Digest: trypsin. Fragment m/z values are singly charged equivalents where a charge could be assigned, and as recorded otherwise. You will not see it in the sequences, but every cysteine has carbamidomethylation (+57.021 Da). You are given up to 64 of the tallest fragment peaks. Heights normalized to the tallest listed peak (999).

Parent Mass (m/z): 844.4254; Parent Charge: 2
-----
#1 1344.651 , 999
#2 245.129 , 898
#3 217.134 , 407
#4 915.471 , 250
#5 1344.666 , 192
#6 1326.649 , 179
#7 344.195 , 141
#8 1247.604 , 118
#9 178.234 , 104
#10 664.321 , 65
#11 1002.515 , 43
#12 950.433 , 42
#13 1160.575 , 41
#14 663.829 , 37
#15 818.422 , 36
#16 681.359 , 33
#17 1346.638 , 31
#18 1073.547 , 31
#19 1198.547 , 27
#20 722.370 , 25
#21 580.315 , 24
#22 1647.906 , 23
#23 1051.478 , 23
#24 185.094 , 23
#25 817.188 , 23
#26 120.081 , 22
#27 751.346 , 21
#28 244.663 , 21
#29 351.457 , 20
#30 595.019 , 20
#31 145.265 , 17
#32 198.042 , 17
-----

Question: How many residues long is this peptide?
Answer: The peptide has 16 residues.

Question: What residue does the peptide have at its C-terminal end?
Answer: Lysine (K)

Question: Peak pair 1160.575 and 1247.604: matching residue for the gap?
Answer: The residue mass of serine (S) is 87.032, which matches the gap of 87.029.

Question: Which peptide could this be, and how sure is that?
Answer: PFVPSSASPHTNATFK
Estimated probability: 99%

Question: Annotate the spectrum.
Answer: y13 (1344.65), b2 (245.13), a2 (217.13), y8 (915.47), y13-H2O (1326.65), b3 (344.20), y12 (1247.60), y6-NH3 (664.32), y9 (1002.52), y11 (1160.58), y13-H2O++ (663.83), y7 (818.42), y6 (681.36), y10 (1073.55), y14++ (722.37), y5 (580.32), internal-PS (185.09), imm(F) (120.08)

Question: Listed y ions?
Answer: y5, y6, y7, y8, y9, y10, y11, y12, y13 and y14.

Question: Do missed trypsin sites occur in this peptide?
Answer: The peptide contains none.